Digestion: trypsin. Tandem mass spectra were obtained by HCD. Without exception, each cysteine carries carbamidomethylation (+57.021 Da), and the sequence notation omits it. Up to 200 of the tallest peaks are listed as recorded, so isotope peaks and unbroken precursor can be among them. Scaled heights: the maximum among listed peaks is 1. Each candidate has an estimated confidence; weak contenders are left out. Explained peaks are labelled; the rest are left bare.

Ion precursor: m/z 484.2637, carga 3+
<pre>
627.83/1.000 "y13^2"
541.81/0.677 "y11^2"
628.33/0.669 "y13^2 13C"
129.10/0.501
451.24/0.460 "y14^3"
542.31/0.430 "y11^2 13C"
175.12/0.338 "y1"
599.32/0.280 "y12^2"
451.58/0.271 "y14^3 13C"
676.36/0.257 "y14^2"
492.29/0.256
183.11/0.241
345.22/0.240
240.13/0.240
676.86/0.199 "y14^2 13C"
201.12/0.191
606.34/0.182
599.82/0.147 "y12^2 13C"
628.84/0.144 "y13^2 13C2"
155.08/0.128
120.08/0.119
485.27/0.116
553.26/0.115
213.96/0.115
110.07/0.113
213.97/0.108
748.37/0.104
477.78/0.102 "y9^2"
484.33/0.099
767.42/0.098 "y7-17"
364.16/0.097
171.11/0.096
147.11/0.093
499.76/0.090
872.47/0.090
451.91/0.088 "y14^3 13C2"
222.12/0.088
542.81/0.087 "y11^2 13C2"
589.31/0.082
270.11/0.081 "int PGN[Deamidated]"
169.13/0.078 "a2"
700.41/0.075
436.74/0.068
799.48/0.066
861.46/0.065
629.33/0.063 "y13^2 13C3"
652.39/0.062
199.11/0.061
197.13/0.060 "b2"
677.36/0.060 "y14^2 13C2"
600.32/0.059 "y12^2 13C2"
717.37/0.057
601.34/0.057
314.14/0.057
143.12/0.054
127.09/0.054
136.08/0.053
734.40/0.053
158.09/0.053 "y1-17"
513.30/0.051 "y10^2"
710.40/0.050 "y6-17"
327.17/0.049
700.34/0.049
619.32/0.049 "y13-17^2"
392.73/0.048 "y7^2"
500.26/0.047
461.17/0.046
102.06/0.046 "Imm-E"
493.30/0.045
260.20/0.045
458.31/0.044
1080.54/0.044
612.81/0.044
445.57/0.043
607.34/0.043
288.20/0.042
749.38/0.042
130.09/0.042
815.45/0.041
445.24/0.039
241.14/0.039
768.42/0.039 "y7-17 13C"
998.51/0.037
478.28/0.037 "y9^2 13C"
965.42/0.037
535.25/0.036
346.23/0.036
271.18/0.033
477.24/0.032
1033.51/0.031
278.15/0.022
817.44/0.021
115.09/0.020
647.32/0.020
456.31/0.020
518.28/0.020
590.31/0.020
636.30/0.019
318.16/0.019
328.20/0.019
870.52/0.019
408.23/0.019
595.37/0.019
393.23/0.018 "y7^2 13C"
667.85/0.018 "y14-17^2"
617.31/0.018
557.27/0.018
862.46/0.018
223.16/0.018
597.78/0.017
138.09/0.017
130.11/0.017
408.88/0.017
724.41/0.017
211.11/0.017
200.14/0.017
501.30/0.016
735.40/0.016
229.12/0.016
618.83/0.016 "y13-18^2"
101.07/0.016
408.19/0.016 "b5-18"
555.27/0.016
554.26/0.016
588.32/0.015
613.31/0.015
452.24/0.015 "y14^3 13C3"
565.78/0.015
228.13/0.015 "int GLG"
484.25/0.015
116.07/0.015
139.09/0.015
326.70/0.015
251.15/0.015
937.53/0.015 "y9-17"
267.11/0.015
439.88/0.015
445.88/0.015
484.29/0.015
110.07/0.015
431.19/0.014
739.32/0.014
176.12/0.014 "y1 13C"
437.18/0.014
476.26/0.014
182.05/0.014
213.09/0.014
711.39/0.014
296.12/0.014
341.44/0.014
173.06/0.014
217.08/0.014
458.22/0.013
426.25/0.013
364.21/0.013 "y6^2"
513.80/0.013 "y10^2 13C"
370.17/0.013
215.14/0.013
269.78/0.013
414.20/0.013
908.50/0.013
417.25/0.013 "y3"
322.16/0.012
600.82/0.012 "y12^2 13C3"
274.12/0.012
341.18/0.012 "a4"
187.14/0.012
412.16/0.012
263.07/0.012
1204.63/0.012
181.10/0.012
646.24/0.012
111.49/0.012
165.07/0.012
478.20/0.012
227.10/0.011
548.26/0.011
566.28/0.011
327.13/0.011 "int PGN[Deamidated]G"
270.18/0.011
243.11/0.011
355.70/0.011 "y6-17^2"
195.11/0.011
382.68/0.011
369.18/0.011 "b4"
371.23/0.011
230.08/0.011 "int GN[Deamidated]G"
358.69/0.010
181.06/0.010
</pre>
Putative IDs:
1. VPGN[Deamidated]GAGLGPGRLER: 0.98
Formula: C61H103N21O20
Calculated mass: 1449.7688 Da
Explained intensity: 49%
Backbone bonds with an ion: 10 of 14
Stretches of unproven order: G7-L8, P10-R12, L13-E14